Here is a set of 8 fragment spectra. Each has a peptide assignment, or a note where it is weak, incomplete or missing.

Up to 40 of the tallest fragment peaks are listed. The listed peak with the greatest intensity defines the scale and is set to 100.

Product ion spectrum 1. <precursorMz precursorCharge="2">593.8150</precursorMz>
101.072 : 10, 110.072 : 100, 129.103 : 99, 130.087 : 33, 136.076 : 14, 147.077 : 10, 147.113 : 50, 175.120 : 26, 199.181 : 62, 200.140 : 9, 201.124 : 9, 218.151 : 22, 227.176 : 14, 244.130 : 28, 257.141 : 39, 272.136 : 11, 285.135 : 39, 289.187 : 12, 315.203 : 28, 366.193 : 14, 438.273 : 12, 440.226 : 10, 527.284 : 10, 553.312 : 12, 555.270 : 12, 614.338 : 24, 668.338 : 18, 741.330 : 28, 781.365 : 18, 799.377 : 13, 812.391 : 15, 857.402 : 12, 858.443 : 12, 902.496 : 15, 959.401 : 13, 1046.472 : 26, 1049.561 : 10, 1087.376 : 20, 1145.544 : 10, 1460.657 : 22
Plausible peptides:
* HFVEGQTVAAK (very high)
Annotation: 101.072 [imm(Q)], 110.072 [imm(H)], 129.103 [y(1)-18], 130.087 [y(1)-17], 147.113 [y(1)], 200.140 [y(2)-18], 201.124 [y(2)-17], 218.151 [y(2)], 257.141 [a(2)], 285.135 [b(2)], 289.187 [y(3)], 366.193 [b(3)-18], 781.365 [b(7)-18], 799.377 [b(7)], 902.496 [y(9)], 1049.561 [y(10)]

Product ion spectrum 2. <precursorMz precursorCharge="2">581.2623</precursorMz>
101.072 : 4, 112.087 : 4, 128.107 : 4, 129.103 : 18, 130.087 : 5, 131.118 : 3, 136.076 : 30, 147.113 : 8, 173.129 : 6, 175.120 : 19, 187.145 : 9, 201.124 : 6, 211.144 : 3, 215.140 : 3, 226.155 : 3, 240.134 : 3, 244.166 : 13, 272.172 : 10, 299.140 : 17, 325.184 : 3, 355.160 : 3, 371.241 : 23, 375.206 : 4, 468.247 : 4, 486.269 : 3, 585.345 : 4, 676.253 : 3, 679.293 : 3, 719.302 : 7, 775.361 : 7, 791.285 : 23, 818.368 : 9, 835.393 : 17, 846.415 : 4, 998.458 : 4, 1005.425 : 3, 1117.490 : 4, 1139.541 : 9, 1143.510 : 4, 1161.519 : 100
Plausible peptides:
* YYPTEDVPR, carrying a sodium ion in place of a proton (+21.982 Da) at an undetermined site (high)
Annotation: 112.087 [imm(R-17)], 136.076 [imm(Y)], 175.120 [y(1)], 272.172 [y(2)], 299.140 [a(2)], 371.241 [y(3)], 486.269 [y(4)], 676.253 [b(5)], 791.285 [b(6)], 818.368 [y(7)-17], 835.393 [y(7)], 998.458 [y(8)], 1161.519 [p]

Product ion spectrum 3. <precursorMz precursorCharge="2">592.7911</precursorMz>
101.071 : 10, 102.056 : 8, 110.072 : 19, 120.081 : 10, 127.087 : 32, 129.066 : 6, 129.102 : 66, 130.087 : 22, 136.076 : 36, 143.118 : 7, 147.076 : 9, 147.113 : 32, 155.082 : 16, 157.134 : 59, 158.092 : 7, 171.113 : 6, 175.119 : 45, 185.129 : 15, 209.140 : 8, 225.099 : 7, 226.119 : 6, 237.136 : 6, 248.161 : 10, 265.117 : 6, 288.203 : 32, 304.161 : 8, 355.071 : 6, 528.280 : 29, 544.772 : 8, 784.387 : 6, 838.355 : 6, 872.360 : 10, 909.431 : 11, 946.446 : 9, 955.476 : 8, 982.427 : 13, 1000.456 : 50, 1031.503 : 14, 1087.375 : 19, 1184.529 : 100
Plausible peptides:
* AISEAQESVTK, carrying a sodium ion in place of a proton (+21.982 Da) at an undetermined site (high)
Annotation: 101.071 [imm(Q)], 102.056 [imm(E)], 129.102 [y(1)-18], 130.087 [y(1)-17], 147.113 [y(1)], 157.134 [a(2)], 185.129 [b(2)], 248.161 [y(2)], 784.387 [y(7)], 838.355 [b(8)], 1000.456 [y(9)]

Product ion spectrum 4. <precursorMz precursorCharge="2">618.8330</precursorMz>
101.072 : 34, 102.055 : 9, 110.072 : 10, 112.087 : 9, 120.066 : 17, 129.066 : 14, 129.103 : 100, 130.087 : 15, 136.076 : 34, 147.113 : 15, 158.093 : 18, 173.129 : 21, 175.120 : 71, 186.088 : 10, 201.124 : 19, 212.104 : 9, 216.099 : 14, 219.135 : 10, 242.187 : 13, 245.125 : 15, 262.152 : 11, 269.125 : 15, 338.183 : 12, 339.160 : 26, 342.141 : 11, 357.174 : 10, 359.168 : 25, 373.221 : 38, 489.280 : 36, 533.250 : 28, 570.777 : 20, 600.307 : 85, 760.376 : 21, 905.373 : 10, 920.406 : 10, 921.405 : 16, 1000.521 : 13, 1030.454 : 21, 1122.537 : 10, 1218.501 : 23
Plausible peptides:
* IKQYQAGQTVT (moderate)
Annotation: 101.072 [imm(Q)], 102.055 [y(1)-18], 120.066 [y(1)], 136.076 [imm(Y)], 201.124 [y(2)-18], 219.135 [y(2)], 242.187 [b(2)], 1000.521 [b(9)-18]

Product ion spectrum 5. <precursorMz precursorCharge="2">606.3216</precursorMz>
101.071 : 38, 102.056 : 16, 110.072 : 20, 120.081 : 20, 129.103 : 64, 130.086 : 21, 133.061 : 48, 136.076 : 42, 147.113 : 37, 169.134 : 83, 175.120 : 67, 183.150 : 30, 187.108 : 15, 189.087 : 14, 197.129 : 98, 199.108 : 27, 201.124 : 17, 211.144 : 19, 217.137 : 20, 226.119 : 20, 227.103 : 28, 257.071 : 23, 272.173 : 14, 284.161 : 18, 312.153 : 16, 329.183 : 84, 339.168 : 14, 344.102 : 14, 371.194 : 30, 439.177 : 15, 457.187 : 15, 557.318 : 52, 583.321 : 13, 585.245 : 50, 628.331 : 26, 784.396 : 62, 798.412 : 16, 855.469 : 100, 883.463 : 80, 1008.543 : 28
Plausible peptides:
* ERLEQQVPVN (low)
Annotation: 101.071 [imm(Q)], 102.056 [a(1)], 133.061 [y(1)], 312.153 [y(3)-17], 329.183 [y(3)], 371.194 [internal-LEQ], 784.396 [b(6)], 855.469 [a(7)], 883.463 [b(7)]

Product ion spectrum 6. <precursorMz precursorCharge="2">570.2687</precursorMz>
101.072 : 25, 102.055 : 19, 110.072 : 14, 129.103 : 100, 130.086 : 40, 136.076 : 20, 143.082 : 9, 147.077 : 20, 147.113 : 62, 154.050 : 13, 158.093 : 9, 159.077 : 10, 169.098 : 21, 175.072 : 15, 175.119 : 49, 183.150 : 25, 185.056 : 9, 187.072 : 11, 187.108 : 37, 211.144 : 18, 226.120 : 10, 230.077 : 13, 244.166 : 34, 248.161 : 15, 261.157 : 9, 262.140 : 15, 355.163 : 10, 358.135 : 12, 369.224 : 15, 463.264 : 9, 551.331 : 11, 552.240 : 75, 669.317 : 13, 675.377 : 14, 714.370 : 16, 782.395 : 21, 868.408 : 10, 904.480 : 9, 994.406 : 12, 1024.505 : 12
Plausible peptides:
* DNQLSEVANK and a sodium ion in place of a proton (+21.982 Da), position not fixed by the fragments (high)
Annotation: 101.072 [imm(Q)], 129.103 [y(1)-18], 130.086 [y(1)-17], 147.113 [y(1)], 230.077 [b(2)], 261.157 [y(2)], 358.135 [b(3)], 669.317 [y(6)], 782.395 [y(7)], 1024.505 [y(9)]

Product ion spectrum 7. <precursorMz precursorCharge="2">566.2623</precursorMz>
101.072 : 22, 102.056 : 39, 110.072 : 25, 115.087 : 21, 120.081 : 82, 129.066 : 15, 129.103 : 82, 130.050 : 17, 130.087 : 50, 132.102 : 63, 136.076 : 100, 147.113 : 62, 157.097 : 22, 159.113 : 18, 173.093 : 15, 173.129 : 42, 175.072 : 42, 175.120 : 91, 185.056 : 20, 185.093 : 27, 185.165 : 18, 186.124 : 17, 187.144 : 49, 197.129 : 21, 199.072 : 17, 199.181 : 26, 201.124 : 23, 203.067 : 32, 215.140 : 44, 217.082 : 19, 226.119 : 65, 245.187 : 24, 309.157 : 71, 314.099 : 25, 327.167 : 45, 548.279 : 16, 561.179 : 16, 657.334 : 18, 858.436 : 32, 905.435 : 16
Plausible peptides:
* DSEDNPQTLL (moderate)
Annotation: 101.072 [imm(Q)], 102.056 [imm(E)], 132.102 [y(1)], 175.072 [a(2)], 185.056 [b(2)-18], 203.067 [b(2)], 245.187 [y(2)], 314.099 [b(3)-18], 561.179 [b(5)]

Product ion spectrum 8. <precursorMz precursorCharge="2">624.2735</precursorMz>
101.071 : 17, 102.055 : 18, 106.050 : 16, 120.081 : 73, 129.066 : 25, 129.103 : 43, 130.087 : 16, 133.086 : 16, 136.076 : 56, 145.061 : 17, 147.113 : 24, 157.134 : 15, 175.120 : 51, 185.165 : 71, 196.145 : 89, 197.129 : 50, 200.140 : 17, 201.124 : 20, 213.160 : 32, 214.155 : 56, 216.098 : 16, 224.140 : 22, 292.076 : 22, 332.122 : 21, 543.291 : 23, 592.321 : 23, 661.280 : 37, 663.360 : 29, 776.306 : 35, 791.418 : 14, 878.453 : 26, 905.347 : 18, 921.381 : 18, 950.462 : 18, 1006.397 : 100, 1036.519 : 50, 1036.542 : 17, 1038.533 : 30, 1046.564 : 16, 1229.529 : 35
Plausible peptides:
* QITEDTVEFGS + a sodium ion in place of a proton (+21.982 Da) (site open) (high)
Annotation: 101.071 [a(1)], 102.055 [imm(E)], 106.050 [y(1)], 120.081 [imm(F)], 145.061 [y(2)-18], 214.155 [a(2)], 224.140 [b(2)-18], 661.280 [y(6)], 776.306 [y(7)], 905.347 [y(8)], 921.381 [b(8)-17], 1006.397 [y(9)]

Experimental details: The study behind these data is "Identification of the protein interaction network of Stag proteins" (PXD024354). Organism: Homo sapiens. Proteins were digested with trypsin. The peptides were measured on Q Exactive. Where isotope peaks gave a fragment's charge, it was converted to its singly charged m/z.